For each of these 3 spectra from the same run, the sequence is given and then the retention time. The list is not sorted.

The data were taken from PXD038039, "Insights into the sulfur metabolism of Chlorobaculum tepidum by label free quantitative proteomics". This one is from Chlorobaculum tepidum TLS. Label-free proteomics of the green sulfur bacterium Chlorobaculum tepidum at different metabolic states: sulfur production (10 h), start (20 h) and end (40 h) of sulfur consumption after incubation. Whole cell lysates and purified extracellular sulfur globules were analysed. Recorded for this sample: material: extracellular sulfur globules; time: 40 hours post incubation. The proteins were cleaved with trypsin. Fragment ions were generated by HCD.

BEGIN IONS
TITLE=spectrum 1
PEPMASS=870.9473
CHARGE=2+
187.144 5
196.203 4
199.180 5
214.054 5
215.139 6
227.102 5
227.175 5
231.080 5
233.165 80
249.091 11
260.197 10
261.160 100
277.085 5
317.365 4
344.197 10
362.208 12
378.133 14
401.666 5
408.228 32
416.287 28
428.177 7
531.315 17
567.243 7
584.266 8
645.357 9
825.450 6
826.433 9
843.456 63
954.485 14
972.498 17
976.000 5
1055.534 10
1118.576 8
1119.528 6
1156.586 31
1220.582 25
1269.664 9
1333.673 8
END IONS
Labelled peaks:
m/z 260.197: y2
m/z 416.287: y4
m/z 531.315: y5
m/z 645.357: y6
m/z 843.456: y8
m/z 972.498: y9
m/z 1119.528: y10
m/z 1220.582: y11
m/z 1333.673: y12
m/z 261.160: b2
m/z 408.228: b3
m/z 825.450: y8-H2O
m/z 826.433: y8-NH3
m/z 954.485: y9-H2O
m/z 1055.534: y10-CH4SO
m/z 1156.586: y11-CH4SO
m/z 1269.664: y12-CH4SO
m/z 233.165: a2
m/z 187.144: int IT-CO
m/z 215.139: int IT
m/z 227.102: int EP
m/z 231.080: int TM[+15.9949]-H2O
m/z 249.091: int TM[+15.9949]
m/z 277.085: int M[+15.9949]E
m/z 344.197: int FIT-H2O
m/z 362.208: int FIT
m/z 378.133: int TM[+15.9949]E
m/z 428.177: int PTNN[+0.9840]
m/z 584.266: int PTNN[+0.9840]GV
Candidate sequences:
1) FLFITM[+15.9949]EPTNN[+0.9840]GVLK (confidence 0.99)
tR = 47.5 min

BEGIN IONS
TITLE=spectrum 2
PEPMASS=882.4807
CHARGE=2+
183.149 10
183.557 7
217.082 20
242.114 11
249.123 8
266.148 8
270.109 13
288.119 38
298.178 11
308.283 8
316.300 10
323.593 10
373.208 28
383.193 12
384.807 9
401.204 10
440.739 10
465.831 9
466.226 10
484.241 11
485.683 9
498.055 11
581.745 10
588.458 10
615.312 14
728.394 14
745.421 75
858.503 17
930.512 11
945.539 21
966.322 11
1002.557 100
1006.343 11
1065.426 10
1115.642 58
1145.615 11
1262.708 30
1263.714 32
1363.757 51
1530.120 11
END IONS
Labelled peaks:
m/z 745.421: y7
m/z 858.503: y8
m/z 945.539: y9
m/z 1002.557: y10
m/z 1115.642: y11
m/z 1262.708: y12
m/z 1363.757: y13
m/z 217.082: b2
m/z 288.119: b3
m/z 401.204: b4
m/z 728.394: y7-NH3
m/z 270.109: b3-H2O
m/z 383.193: b4-H2O
m/z 484.241: b5-H2O
m/z 373.208: a4
m/z 249.123: int TF
m/z 298.178: int SIP
m/z 1263.714: y12 isotope
Candidate sequences:
1) TN[+0.9840]AITFLGSIPISSSVR (confidence 0.98)
tR = 50.4 min

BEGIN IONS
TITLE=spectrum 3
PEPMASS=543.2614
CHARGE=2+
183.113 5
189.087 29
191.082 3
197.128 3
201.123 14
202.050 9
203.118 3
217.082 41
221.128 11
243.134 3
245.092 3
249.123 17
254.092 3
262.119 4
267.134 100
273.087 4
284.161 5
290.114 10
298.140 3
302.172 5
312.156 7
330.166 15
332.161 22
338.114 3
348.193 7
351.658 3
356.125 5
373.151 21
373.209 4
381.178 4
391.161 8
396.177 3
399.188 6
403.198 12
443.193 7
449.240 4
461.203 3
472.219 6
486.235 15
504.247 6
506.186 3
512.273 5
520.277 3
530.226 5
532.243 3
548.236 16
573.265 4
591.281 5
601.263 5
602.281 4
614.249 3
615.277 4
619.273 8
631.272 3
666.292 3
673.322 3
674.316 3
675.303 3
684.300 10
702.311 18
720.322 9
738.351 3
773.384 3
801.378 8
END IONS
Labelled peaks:
m/z 267.134: y2
m/z 217.082: b2
m/z 330.166: b3
m/z 548.236: b4
m/z 619.273: b5
m/z 720.322: b6
m/z 249.123: y2-H2O
m/z 348.193: y3-H2O
m/z 449.240: y4-H2O
m/z 520.277: y5-H2O
m/z 738.351: y6-H2O
m/z 312.156: b3-H2O
m/z 530.226: b4-H2O
m/z 601.263: b5-H2O
m/z 702.311: b6-H2O
m/z 801.378: b7-H2O
m/z 189.087: a2
m/z 302.172: a3
m/z 591.281: a5
m/z 183.113: int TV-H2O
m/z 201.123: int TV
m/z 243.134: int EL
m/z 262.119: int W[+31.9898]A-CO
m/z 290.114: int W[+31.9898]A
m/z 332.161: int LW[+31.9898]
m/z 373.151: int W[+31.9898]AT-H2O
m/z 373.209: int ATVT
m/z 391.161: int W[+31.9898]AT
m/z 403.198: int LW[+31.9898]A
m/z 443.193: int ELW[+31.9898]-H2O
m/z 461.203: int ELW[+31.9898]
m/z 504.247: int LW[+31.9898]AT
m/z 532.243: int ELW[+31.9898]A
Candidate sequences:
1) SELW[+31.9898]ATVTF (confidence 0.90)
tR = 48.5 min